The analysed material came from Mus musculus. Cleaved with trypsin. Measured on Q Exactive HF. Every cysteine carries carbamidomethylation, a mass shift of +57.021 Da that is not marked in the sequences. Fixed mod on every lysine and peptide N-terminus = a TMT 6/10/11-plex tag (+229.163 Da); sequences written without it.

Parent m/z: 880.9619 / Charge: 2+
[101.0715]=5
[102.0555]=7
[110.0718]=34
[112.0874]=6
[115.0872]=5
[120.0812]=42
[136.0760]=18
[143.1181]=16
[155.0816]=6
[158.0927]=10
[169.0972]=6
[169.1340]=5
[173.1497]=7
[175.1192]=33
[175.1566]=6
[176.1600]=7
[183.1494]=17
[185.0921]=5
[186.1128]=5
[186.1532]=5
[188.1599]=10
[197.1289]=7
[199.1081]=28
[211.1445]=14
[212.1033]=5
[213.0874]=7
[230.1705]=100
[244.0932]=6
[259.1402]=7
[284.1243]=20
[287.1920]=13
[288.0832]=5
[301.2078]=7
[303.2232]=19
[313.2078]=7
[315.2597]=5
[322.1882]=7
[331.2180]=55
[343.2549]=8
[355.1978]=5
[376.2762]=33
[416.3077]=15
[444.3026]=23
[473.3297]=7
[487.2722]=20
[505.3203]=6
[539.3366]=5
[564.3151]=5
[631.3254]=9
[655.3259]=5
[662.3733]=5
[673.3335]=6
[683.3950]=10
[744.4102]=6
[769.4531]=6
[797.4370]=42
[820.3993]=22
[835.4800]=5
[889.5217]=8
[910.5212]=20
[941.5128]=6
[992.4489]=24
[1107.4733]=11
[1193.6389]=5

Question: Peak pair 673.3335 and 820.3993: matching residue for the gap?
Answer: Delta = 147.0658; match: phenylalanine (F) (residue mass 147.0684).

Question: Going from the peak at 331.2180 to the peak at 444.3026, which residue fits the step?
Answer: The residue matching the gap of 113.0846 is leucine or isoleucine (L/I), residue mass 113.0841.

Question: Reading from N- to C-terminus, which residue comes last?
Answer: Arginine [R].

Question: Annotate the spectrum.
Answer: 175.1192 y1 +R, 673.3335 y5, 820.3993 y6 +F, 992.4489 y8 +GD, 1107.4733 y9 +D, 331.2180 b1 +T, 444.3026 b2 +I, 941.5128 b7, 158.0927 y1-NH3, 259.1402 y2-NH3, 655.3259 y5-H2O, 303.2232 a1, 416.3077 a2, 288.0832 int DGD, 112.0874 imm(R-NH3), 120.0812 imm(F), 136.0760 imm(Y), 230.1705 tag ion

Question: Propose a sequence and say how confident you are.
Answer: TIPIDGDFFSYTR
Confidence: 99%

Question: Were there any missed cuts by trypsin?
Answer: None were missed.

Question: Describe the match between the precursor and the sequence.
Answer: The error is +6.2 ppm relative to the theoretical m/z of 880.9565.